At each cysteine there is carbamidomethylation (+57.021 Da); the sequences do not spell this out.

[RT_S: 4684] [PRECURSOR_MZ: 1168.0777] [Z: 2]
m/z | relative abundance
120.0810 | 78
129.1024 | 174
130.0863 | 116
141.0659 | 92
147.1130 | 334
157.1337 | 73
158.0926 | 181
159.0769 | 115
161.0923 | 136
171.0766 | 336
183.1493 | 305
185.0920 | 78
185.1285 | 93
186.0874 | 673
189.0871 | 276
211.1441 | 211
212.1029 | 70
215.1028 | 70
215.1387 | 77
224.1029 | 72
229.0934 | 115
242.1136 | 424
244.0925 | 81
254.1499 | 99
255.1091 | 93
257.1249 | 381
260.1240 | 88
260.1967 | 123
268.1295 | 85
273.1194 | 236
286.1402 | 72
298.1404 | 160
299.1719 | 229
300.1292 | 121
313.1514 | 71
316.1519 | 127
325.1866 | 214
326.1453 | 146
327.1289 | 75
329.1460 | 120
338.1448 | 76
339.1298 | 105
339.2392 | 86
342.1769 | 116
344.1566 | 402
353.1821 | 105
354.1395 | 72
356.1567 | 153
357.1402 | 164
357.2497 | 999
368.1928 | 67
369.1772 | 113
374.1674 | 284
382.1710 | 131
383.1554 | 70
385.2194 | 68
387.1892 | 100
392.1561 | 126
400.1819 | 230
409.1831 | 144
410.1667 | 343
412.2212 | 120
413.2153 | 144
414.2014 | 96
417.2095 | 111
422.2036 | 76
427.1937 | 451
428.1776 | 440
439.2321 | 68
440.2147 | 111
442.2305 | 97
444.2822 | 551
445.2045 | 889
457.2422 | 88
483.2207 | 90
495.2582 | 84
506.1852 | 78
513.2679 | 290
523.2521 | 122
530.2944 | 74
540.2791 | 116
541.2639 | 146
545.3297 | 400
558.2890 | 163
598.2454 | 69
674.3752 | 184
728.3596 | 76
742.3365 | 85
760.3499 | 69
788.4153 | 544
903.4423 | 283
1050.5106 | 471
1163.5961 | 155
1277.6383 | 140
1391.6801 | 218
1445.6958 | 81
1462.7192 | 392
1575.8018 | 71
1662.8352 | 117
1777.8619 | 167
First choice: TSANAIDSIANNIFDNETSPIK
ID confidence: very strong
Modified residues: none
Elemental formula: C99H159N27O38
Calculated monoisotopic mass: 2334.1339 Da
Error: +3.0 ppm
Cleavages seen: 20 of 21
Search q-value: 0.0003
Source protein: Arginine deiminase (arcA, Q73QJ2)
Precursor neutral mass: 2334.141 Da
Peak assignments: [(357.2497, "y3"), (445.2045, "b5"), (186.0874, "internal AN"), (444.2822, "y4"), (788.4153, "y7"), (1050.5106, "y9"), (427.1937, "b5-H2O"), (428.1776, "b5-NH3"), (242.1136, "b3-H2O"), (344.1566, "internal SANA"), (545.3297, "y5"), (1462.7192, "y13"), (257.1249, "internal ANA"), (171.0766, "b2-H2O"), (147.1130, "y1"), (183.1493, "internal PI-CO"), (374.1674, "b4"), (903.4423, "y8"), (189.0871, "b2"), (273.1194, "internal SAN"), (299.1719, "internal NAI"), (1391.6801, "y12"), (211.1441, "internal PI"), (674.3752, "y6"), (158.0926, "internal AN-CO"), (129.1024, "y1-H2O"), (1777.8619, "y16"), (357.1402, "b4-NH3"), (558.2890, "b6"), (298.1404, "internal IDS-H2O"), (1163.5961, "y10"), (356.1567, "b4-H2O"), (541.2639, "b6-NH3"), (413.2153, "internal IANN"), (1277.6383, "y11"), (161.0923, "a2"), (316.1519, "internal IDS"), (260.1967, "y2"), (300.1292, "internal ANN"), (1662.8352, "y15"), (130.0863, "y1-NH3"), (540.2791, "b6-H2O"), (342.1769, "internal NNI"), (159.0769, "internal SA"), (229.0934, "internal NN"), (417.2095, "a5"), (387.1892, "internal AIDS"), (414.2014, "internal NAID"), (255.1091, "internal SAN-H2O"), (185.1285, "internal AI"), (141.0659, "internal SA-H2O"), (260.1240, "b3"), (339.2392, "y3-H2O"), (268.1295, "internal TSP-H2O"), (742.3365, "b8-H2O"), (244.0925, "internal NE"), (1445.6958, "y13-NH3"), (120.0810, "imm F"), (506.1852, "internal FDNE"), (185.0920, "internal SP"), (530.2944, "a6"), (157.1337, "internal AI-CO"), (286.1402, "internal TSP"), (1575.8018, "y14"), (760.3499, "b8")]

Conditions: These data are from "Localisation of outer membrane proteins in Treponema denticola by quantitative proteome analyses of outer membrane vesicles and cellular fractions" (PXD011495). Organism: Treponema denticola ATCC 35405. The sample: strain: ATCC 35405. Digestion: trypsin. Fragmentation was carried out by HCD, with Q Exactive as the instrument.